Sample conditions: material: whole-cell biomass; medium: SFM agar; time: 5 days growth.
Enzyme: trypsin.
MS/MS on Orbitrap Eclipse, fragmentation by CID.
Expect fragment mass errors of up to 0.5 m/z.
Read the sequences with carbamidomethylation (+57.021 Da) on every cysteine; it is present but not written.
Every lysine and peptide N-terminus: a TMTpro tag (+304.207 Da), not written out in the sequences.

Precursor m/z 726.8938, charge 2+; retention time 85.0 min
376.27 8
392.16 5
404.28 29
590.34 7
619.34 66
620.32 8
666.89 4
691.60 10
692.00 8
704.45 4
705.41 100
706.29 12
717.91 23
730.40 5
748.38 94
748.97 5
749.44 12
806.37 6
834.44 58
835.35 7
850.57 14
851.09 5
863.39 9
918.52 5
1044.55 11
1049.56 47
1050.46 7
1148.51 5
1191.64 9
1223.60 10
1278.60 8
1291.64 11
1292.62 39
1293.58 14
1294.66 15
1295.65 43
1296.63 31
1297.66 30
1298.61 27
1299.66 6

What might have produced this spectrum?
#1 VWDEPLFSR (confidence 99%)

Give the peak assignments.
{"705.41": "b3", "748.38": "y6", "619.34": "y5", "834.44": "b4", "1049.56": "y8", "404.28": "b1", "717.91": "prec-H2O++", "706.29": "b3 isotope", "1044.55": "b6", "1191.64": "b7", "863.39": "y7", "620.32": "y5 isotope", "1278.60": "b8", "376.27": "a1", "1050.46": "y8 isotope", "835.35": "b4 isotope", "590.34": "b2", "806.37": "a4", "392.16": "y3-NH3", "730.40": "y6-H2O"}

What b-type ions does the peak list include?
b1, b2, b3, b4, b6, b7 and b8.

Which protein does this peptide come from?
Ribbon-helix-helix protein CopG domain-containing protein (KY5_4210, A0A291QCC7), residues 52 to 60.